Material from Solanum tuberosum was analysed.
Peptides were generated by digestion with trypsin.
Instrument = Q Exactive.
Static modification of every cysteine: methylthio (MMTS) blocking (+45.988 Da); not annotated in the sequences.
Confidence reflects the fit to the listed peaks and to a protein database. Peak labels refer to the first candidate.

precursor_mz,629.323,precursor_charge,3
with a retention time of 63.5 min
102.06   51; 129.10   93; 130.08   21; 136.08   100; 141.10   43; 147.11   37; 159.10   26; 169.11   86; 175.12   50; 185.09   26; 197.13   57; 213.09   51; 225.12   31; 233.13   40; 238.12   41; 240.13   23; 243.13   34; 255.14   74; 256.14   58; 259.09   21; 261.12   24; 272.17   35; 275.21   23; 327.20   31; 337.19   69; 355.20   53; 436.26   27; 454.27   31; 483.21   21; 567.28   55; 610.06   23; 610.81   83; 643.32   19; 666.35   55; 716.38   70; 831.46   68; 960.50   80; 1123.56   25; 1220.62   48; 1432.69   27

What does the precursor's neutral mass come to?
1884.947 Da; that is (m/z − 1.00728) times 3.

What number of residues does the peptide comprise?
17 residues in total.

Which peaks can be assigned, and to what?
147.11 [y1+ +K] | 275.21 [y2+ +K] | 831.46 [y7+] | 960.50 [y8+ +E] | 1123.56 [y9+ +Y] | 1220.62 [y10+ +P] | 610.81 [y10++] | 1432.69 [y12+ +PD] | 197.13 [b2+ +VP] | 355.20 [b4+ +AS] | 454.27 [b5+ +V] | 666.35 [b7+ +PD] | 129.10 [y1-H2O+] | 337.19 [b4-H2O+] | 436.26 [b5-H2O+] | 327.20 [a4+] | 185.09 [internal PD-CO] | 213.09 [internal PD] | 233.13 [internal PY-CO] | 261.12 [internal PY] | 567.28 [internal PASVPD] | 102.06 [imm E] | 136.08 [imm Y]

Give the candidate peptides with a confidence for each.
VPASVPDPYEDAEQLKK
Conf.: confident

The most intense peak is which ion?
What appears at m/z 136.08 is imm Y, namely the immonium ion of tyrosine.